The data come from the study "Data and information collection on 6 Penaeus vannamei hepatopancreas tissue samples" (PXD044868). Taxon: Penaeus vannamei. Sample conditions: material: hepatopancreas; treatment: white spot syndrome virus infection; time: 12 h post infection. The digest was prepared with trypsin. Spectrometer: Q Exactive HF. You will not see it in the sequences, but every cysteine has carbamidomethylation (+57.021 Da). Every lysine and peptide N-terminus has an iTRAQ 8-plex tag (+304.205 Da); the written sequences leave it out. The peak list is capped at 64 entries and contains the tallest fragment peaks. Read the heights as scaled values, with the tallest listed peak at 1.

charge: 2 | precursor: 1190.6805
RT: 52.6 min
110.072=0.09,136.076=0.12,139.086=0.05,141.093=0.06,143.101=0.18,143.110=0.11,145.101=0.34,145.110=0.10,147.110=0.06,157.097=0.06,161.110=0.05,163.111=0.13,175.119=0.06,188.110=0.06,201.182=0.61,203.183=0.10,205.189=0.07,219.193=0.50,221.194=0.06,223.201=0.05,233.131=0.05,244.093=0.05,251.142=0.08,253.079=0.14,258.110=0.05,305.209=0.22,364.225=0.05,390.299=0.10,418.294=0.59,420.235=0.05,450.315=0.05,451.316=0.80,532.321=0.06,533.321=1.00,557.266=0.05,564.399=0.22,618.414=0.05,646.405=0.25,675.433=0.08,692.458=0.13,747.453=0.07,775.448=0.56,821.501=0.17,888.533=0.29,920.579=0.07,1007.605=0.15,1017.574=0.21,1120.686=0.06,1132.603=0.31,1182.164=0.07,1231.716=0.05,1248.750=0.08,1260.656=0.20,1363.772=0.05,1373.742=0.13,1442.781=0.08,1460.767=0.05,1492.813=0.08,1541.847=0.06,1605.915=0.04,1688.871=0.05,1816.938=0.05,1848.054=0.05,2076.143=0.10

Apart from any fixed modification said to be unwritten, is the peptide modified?
No, there is none to report.

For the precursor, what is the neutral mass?
It is 2379.346 Da, since (m/z − 1.00728) × 2 gives that value.

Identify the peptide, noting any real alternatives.
LDLEIEDQLSVEQIK
ID confidence: 99%
Runners-up: none

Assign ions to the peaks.
  451.316 y1
  564.399 y2
  692.458 y3
  821.501 y4
  920.579 y5
  1007.605 y6
  1120.686 y7
  1248.750 y8
  1363.772 y9
  1492.813 y10
  1605.915 y11
  418.294 b1
  533.321 b2
  646.405 b3
  775.448 b4
  888.533 b5
  1017.574 b6
  1132.603 b7
  1260.656 b8
  1373.742 b9
  1460.767 b10
  1688.871 b12
  1816.938 b13
  675.433 y3-17
  1231.716 y8-17
  1442.781 b10-18
  1541.847 b11-18
  390.299 a1
  618.414 a3
  747.453 a4
  1182.164 parent-17^2
  244.093 int(DQ)
  258.110 int(EQ)
  305.209 intact tag

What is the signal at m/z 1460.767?
m/z 1460.767 is b10: the first 10 residues (LDLEIEDQLS), charge 1+.

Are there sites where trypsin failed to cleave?
The peptide contains none.

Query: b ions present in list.
b1, b2, b3, b4, b5, b6, b7, b8, b9, b10, b12 and b13.